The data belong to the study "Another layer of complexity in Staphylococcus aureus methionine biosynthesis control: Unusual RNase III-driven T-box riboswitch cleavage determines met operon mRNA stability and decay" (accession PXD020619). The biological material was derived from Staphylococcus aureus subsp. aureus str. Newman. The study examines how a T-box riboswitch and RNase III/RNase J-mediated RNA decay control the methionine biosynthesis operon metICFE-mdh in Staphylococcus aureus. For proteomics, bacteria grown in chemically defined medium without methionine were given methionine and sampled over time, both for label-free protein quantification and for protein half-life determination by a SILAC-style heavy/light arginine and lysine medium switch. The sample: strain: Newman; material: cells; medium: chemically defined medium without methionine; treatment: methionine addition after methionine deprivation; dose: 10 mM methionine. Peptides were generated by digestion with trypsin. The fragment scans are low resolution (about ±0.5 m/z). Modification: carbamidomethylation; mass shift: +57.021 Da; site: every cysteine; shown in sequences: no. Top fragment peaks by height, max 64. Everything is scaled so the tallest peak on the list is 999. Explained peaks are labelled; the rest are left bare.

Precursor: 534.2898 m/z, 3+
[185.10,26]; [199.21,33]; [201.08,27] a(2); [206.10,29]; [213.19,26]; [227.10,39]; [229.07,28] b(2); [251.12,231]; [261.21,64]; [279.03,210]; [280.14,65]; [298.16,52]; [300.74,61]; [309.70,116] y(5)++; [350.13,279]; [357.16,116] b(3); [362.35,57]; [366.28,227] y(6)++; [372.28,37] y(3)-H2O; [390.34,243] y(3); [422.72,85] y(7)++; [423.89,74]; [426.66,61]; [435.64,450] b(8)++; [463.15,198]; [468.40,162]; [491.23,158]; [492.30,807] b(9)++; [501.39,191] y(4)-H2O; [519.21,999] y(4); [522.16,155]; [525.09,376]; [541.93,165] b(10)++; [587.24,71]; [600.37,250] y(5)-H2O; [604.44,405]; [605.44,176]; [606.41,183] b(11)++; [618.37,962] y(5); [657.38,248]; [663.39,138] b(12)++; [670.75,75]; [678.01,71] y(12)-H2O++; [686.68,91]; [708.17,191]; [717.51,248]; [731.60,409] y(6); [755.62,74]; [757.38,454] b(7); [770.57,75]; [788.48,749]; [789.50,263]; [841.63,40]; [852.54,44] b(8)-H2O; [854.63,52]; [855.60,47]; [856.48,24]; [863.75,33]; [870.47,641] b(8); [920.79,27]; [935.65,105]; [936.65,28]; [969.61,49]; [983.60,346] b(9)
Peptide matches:
1. DLKEGDVLLVENTR | 0.99
PTMs: none | Chemical formula: C68H117N19O25 | Calculated mass: 1599.8468 Da | Error: +0.5 ppm | Source protein: Phosphoglycerate kinase (pgk, A6QF82) | Neutral mass: 1599.848 Da | Order not fixed by the main ion series: D1-L2, E4-V7, T13-R14